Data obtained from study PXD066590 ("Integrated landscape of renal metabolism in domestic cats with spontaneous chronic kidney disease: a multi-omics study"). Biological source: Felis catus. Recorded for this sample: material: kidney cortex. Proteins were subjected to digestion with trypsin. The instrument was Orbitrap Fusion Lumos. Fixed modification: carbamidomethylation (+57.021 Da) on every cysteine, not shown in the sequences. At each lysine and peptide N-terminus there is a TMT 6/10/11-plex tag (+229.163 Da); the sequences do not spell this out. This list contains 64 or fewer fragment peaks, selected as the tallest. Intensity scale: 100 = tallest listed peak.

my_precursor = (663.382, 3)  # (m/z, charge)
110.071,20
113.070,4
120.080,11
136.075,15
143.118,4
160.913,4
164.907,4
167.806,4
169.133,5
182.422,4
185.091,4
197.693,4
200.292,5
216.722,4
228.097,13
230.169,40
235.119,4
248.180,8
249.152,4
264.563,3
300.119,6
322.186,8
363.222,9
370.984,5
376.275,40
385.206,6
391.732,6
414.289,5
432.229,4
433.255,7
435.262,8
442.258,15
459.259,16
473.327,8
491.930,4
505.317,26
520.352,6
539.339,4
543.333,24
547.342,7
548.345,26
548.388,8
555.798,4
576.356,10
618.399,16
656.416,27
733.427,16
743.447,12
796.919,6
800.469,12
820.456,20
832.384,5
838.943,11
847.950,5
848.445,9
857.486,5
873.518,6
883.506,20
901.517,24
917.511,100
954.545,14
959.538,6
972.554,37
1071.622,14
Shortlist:
  ALELSGTAVPSDLEK (99%)
Backbone bonds with an ion: 13 of 14; Protein match: Probable ATP-dependent RNA helicase DDX46 (DDX46, A0ABI7ZQW6); Neutral mass: 1987.124 Da; Order not fixed by the main ion series: A1-L2
Matched peaks:
110.071,20 (?)
113.070,4 (?)
120.080,11 (?)
136.075,15 (?)
143.118,4 (?)
160.913,4 (?)
164.907,4 (?)
167.806,4 (?)
169.133,5 (?)
182.422,4 (?)
185.091,4 (PS internal)
197.693,4 (?)
200.292,5 (?)
216.722,4 (?)
228.097,13 (?)
230.169,40 (cleaved tag)
235.119,4 (?)
248.180,8 (?)
249.152,4 (?)
264.563,3 (?)
300.119,6 (PSD internal)
322.186,8 (?)
363.222,9 (?)
370.984,5 (?)
376.275,40 (y1)
385.206,6 (?)
391.732,6 (?)
414.289,5 (b2)
432.229,4 (?)
433.255,7 (?)
435.262,8 (?)
442.258,15 (?)
459.259,16 (y6(2+))
473.327,8 (?)
491.930,4 (?)
505.317,26 (y2)
520.352,6 (?)
539.339,4 (?)
543.333,24 (b3)
547.342,7 (?)
548.345,26 (?)
548.388,8 (?)
555.798,4 (?)
576.356,10 (?)
618.399,16 (y3)
656.416,27 (b4)
733.427,16 (y4)
743.447,12 (b5)
796.919,6 (?)
800.469,12 (b6)
820.456,20 (y5)
832.384,5 (?)
838.943,11 (?)
847.950,5 (?)
848.445,9 (?)
857.486,5 (?)
873.518,6 (a7)
883.506,20 (b7-H2O)
901.517,24 (b7)
917.511,100 (y6)
954.545,14 (b8-H2O)
959.538,6 (?)
972.554,37 (b8)
1071.622,14 (b9)